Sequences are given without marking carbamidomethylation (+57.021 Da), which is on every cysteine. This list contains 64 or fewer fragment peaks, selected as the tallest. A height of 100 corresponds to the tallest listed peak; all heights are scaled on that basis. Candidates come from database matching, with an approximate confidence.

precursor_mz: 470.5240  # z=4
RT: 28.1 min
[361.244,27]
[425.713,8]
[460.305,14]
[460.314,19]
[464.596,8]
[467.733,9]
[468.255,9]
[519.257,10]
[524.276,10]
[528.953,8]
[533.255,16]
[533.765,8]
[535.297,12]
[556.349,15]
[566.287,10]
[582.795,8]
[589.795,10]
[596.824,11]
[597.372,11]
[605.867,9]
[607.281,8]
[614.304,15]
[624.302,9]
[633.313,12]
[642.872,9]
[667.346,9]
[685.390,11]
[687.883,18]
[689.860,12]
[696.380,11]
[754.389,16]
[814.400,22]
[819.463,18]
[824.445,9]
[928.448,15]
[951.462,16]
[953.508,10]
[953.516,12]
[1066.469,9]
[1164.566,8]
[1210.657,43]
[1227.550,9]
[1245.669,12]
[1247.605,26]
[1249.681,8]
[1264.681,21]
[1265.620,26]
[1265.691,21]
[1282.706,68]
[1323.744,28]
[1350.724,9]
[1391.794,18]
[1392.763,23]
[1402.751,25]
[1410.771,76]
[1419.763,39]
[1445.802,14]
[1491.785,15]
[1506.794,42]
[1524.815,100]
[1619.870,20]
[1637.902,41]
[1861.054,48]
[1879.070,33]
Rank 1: KLLNSITRPGSDHVTLK
Chance of being right: 99%
PTMs: none
Mass error: -1.0 ppm
Intensity explained: 56%
Bond coverage: 10 of 16
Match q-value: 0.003
Cleavage: one end was not made by the enzyme
Order not fixed by the main ion series: K1-L2, T7-R8, P9-D12, L16-K17
Matched peaks:
y3	361.24
y4	460.31
y5	597.37
y9	953.51
y11	1210.66
y12	1323.74
y13	1410.77
y14	1524.82
y15	1637.90
y15++	819.46
b5	556.35
b12	1282.71
b13	1419.76
b15	1619.87
y9-H2O++	468.26
y11-H2O++	596.82
y13-H2O	1392.76
y14-H2O	1506.79
y14-NH3++	754.39
b12-NH3	1265.69
b13-NH3	1402.75
p	1879.07

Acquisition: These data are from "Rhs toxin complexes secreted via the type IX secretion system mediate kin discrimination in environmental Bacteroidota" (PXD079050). The sample was sourced from Chryseobacterium nematophagum. Experimental condition: material: culture supernatant (secreted proteins); genotype: wild type; time: overnight culture; extract: TCA precipitation. Cleavage enzyme: trypsin. Recorded on timsTOF HT.